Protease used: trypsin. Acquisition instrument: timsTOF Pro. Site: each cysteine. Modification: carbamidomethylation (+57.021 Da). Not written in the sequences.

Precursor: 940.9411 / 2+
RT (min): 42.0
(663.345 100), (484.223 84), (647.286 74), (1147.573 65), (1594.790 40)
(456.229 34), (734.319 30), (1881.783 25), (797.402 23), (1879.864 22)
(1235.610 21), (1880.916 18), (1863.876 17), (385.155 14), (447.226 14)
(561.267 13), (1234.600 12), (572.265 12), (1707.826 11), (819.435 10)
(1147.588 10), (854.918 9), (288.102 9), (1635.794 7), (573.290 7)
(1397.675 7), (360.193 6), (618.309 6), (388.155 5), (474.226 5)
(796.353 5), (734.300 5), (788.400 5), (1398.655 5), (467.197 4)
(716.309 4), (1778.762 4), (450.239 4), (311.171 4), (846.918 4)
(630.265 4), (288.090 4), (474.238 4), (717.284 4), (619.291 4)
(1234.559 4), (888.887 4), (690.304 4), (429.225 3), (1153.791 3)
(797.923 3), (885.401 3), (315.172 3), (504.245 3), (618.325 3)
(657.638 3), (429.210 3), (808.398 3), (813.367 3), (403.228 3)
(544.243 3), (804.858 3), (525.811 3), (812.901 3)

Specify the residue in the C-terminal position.
It is lysine (K).

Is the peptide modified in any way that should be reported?
Yes, report acetylation on the N-terminus.

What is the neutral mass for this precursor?
(m/z − 1.00728) × 2 = 1879.868 Da.

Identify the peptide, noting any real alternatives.
(+42.01)-MNPVYSPGSSGVPYANAK [90%]

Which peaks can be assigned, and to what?
- b2, 288.102
- NPV internal, 311.171
- PVY internal, 360.193
- b3, 385.155
- y4, 403.228
- PVYS internal, 447.226
- a4, 456.229
- b4-NH3, 467.197
- NPVY internal, 474.238
- b4, 484.223
- a5, 619.291
- b5-NH3, 630.265
- b5, 647.286
- y6, 663.345
- b6-H2O, 716.309
- b6-NH3, 717.284
- b6, 734.319
- y16-H2O++, 788.400
- y16++, 797.402
- b7-H2O, 813.367
- y8, 819.435
- y12, 1147.573
- y13, 1234.600
- y14, 1397.675
- y17, 1707.826

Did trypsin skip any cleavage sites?
No site was missed.